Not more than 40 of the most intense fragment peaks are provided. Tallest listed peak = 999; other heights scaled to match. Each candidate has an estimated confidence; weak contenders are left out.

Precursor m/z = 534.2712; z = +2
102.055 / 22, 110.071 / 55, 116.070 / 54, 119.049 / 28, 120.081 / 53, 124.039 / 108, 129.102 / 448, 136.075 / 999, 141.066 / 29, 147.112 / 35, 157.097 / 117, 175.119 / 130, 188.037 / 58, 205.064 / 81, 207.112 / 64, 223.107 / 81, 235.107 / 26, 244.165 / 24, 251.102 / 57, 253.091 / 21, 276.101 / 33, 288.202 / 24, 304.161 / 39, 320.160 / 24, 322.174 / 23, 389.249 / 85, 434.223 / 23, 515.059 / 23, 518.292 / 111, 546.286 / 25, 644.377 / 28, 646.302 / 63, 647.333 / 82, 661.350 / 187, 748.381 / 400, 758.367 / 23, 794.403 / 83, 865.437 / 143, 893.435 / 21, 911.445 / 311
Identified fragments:
  175.119 y1+ +R
  661.350 y6+
  748.381 y7+ +S
  911.445 y8+ +Y
  157.097 b2+ +VG
  320.160 b3+ +Y
  893.435 b9+
  129.102 a2+
  223.107 int. YS-CO
  251.102 int. YS
  136.075 imm. Y
Top hit: VGYSAGC[Carbamidomethyl]VVR
Confidence: 80%
Observed mass: 1066.528 Da

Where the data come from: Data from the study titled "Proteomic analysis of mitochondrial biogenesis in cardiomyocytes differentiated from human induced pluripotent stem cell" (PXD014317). The study's record names Homo sapiens and Mus musculus. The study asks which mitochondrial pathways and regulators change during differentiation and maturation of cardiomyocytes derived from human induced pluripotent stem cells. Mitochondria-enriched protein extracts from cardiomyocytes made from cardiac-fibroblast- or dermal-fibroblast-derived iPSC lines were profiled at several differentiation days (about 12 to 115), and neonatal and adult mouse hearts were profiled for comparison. Sample details: material: heart; time: adult (90 days); extract: mitochondria-enriched protein extract. Digest: trypsin. Mass spectrometer used: Q Exactive.